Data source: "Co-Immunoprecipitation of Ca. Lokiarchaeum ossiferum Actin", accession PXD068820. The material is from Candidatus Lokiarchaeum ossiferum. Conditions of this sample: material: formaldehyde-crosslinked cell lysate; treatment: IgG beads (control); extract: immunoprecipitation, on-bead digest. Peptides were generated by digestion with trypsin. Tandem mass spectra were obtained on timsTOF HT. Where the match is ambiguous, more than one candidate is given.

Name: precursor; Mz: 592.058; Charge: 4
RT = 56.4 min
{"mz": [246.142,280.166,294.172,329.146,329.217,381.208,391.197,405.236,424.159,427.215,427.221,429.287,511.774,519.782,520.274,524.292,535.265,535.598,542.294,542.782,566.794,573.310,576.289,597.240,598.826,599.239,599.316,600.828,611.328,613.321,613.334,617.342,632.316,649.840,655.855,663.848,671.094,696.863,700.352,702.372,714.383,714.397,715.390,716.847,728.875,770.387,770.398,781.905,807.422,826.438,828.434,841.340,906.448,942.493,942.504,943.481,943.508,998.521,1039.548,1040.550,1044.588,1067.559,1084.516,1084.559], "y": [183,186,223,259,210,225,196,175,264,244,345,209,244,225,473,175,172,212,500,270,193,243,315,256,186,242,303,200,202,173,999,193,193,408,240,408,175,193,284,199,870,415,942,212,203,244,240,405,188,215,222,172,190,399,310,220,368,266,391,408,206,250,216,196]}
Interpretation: MKPIHYNLSLEPDLTAFTFK - high
Mods: none | Calculated mass: 2364.2188 Da | Intensity explained: 37% | Bond coverage: 8 of 19 | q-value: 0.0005 | Protein match: Aminopeptidase (NEF87_003171, A0ABY6HTP2) | Measured neutral mass: 2364.203 Da
Fragment matches: int YNL 391.197; y(7)-H2O(2+) 405.236; int SLEP 427.221; y(9)(2+) 520.274; y(4)-H2O 524.292; y(4) 542.294; b(9)(2+) 542.782; y(10)-NH3(2+) 576.289; b(10)(2+) 599.316; y(5) 613.334; b(11)(2+) 663.848; y(6) 714.383; b(6) 770.398; b(14)(2+) 826.438; y(8) 942.493; y(9) 1039.548; y(9) M+1 1040.550; b(9) 1084.559